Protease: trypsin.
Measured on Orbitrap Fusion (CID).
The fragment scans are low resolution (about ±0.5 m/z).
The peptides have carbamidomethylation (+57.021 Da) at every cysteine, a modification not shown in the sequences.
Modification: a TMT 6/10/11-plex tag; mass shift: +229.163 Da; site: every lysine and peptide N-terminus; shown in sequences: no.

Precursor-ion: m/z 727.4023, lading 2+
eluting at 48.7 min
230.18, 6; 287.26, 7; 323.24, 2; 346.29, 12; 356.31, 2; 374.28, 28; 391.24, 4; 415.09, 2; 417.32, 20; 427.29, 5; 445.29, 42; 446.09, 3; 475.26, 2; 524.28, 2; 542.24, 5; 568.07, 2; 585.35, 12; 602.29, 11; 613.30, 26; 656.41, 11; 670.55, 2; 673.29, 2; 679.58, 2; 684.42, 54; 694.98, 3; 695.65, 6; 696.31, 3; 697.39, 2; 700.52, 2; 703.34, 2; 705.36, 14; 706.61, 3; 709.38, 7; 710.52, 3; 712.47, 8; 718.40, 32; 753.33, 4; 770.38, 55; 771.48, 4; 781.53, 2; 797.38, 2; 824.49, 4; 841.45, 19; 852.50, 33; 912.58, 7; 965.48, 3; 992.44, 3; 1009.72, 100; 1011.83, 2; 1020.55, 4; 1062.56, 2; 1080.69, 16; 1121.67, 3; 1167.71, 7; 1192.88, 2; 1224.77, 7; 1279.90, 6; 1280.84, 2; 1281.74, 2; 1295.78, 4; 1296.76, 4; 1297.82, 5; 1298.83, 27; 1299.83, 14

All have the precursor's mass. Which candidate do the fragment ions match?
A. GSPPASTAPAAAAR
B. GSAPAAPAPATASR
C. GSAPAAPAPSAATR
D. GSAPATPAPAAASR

Best fit: B
Count the b and y ions that match: 6 for A, 20 for B, 17 for C and 14 for D.

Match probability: 99%
Labelled peaks: 602.29 -> y6, 673.29 -> y7, 770.38 -> y8, 841.45 -> y9, 912.58 -> y10, 1009.72 -> y11, 1080.69 -> y12, 1167.71 -> y13, 287.26 -> b1, 374.28 -> b2, 445.29 -> b3, 542.24 -> b4, 613.30 -> b5, 684.42 -> b6, 781.53 -> b7, 852.50 -> b8, 1020.55 -> b10, 1121.67 -> b11, 1279.90 -> b13, 1062.56 -> y12-H2O, 356.31 -> b2-H2O, 427.29 -> b3-H2O, 346.29 -> a2, 417.32 -> a3, 585.35 -> a5 or y6-NH3, 656.41 -> a6 or y7-NH3, 718.40 -> precursor-H2O++, 446.09 -> b3 M+1, 771.48 -> y8 M+1, 1280.84 -> b13 M+1